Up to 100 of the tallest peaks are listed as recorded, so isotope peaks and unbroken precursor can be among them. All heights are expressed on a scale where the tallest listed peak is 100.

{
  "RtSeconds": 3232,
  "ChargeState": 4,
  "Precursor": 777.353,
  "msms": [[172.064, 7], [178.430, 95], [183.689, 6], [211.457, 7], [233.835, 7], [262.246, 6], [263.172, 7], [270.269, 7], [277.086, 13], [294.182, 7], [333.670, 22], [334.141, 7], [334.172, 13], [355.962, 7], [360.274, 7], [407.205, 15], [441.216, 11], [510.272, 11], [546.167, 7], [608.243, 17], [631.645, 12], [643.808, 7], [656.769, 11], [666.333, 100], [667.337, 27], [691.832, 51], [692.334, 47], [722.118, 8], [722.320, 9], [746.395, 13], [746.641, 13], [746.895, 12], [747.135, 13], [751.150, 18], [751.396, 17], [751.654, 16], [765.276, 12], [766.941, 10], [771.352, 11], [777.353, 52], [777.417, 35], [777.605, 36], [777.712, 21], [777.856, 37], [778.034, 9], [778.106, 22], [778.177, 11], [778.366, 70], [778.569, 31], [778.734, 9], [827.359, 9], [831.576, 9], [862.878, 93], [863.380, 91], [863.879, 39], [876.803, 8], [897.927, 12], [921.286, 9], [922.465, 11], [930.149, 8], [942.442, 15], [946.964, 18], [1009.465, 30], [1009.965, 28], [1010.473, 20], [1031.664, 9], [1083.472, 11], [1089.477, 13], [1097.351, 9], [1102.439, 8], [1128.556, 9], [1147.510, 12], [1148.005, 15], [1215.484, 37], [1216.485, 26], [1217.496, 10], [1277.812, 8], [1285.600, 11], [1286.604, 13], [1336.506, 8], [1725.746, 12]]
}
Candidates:
1. GEFYSENHHNPPPFAPPVM(+15.99)EFPAAHDR 0.90
PTMs: oxidation on M19
Molecular formula: C141H192N38O41S
Intensity explained: 60%
Protein match: Bactericidal permeability-increasing protein (BPI, P17213)
Protein's organism: Homo sapiens
Precursor neutral mass: 3105.383 Da
Order not fixed by the main ion series: G1-F3, Y4-N10, P12-F14, P17-V18, P22-R27
Fragment ions: {"277.086": "internal-M(+15.99)E", "294.182": "internal-PPV", "333.670": "y6^2", "334.141": "b3", "334.172": "y6^2 iso1", "407.205": "y7^2", "441.216": "internal-PPVM(+15.99)", "510.272": "internal-PPPFA", "608.243": "b10^2", "656.769": "b11^2", "666.333": "y6", "667.337": "y6 iso1", "691.832": "y12^2", "692.334": "y12^2 iso1", "722.320": "b19^3", "777.353": "precursor^4", "777.605": "precursor^4 iso1", "777.856": "precursor^4 iso2", "778.106": "precursor^4 iso3", "827.359": "b14^2", "862.878": "b15^2", "863.380": "b15^2 iso1", "863.879": "b15^2 iso2", "897.927": "y16^2", "942.442": "y8", "1009.465": "b18^2", "1009.965": "b18^2 iso1", "1010.473": "b18^2 iso2", "1089.477": "y9", "1147.510": "b20^2", "1148.005": "b20^2 iso1", "1215.484": "b10", "1216.485": "b10 iso1", "1217.496": "b10 iso2", "1285.600": "y11", "1286.604": "y11 iso1"}

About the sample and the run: Sample species: Homo sapiens. Recorded for this sample: material: synovial fluid, immunoprecipitated; clinical group: rheumatoid arthritis. Digestion was done with trypsin. Spectra from Orbitrap Fusion Lumos, fragmentation method HCD.